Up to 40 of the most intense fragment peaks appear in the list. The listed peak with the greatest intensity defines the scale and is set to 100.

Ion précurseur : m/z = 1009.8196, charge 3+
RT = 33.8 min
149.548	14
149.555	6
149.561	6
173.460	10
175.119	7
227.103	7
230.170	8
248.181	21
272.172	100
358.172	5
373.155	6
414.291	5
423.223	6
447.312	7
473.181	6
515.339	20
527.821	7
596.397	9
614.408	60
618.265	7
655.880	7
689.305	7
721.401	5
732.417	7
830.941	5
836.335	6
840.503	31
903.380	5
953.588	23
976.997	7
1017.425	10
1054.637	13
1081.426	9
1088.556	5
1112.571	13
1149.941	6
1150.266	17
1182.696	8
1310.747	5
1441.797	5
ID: (+229.16)-ALTVPELTQQM(+15.99)FDARNMM(+15.99)AAC(+57.02)DPR
Estimated probability: 0.55
Other contenders: (+229.16)-ALTVPELTQQMFDARNM(+15.99)M(+15.99)AAC(+57.02)DPR, probability 0.35; (+229.16)-ALTVPELTQQM(+15.99)FDARNM(+15.99)MAAC(+57.02)DPR, probability 0.05
The site of the modification is ambiguous.
Protein match: Tubulin beta-6 chain (TUBB6, Q9BUF5) | Organism: Homo sapiens | Measured neutral mass: 3026.437 Da
Labelled peaks (first sequence):
mz,ion
272.17,y2+
614.41,b4+
840.50,b6+
953.59,b7+
515.34,b3+
1054.64,b8+
1017.43,y9-CH4SO+
1081.43,y9+
596.40,b4-H2O+
230.17,cleaved tag
1182.70,b9+
227.10,internal PE
689.31,y6+
618.27,y5+
175.12,y1+
836.34,y7+
1310.75,b10+
358.17,internal TQQ
903.38,y8-CH4SO+
414.29,b2+

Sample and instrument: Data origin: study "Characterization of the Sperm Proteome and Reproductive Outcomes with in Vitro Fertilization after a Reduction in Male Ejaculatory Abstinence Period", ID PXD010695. The specimen is from Homo sapiens. enzyme=trypsin. Measured on Orbitrap Fusion (HCD).